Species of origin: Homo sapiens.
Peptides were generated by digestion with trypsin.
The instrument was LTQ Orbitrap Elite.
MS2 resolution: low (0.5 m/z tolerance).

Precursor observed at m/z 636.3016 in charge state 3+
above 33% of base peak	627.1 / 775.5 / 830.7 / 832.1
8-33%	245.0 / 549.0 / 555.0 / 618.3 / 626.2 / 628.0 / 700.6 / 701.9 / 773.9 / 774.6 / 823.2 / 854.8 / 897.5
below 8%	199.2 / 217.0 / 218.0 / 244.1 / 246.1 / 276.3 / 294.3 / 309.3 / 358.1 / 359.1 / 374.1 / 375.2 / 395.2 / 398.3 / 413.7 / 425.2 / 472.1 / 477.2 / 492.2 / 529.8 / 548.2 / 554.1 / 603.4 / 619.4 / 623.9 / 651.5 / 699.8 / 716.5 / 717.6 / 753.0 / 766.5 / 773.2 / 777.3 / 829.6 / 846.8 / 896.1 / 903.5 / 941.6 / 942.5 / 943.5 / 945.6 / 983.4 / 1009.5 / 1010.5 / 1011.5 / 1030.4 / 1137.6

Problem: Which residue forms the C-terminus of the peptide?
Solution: That is lysine (K).

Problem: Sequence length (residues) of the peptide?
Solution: The peptide is 17 residues long.

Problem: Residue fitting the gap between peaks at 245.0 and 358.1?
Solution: The gap amounts to 113.1; the matching residue is leucine or isoleucine (L/I) at residue mass 113.1.

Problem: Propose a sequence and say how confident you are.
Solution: IMLFTNEDNPHGNDSAK(+4) (99%)

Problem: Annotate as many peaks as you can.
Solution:
- 832.1: y15++
- 775.5: y14++
- 701.9: y13++
- 555.0: y15+++
- 823.2: y15-H2O++
- 549.0: y15-H2O+++
- 897.5: y16++
- 245.0: b2+
- 217.0: a2+
- 651.5: y12++
- 358.1: b3+
- 529.8: y10++
- 472.1: y9++

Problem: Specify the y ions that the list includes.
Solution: y9, y10, y12, y13, y14, y15 and y16.

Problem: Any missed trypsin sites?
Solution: No missed cleavages.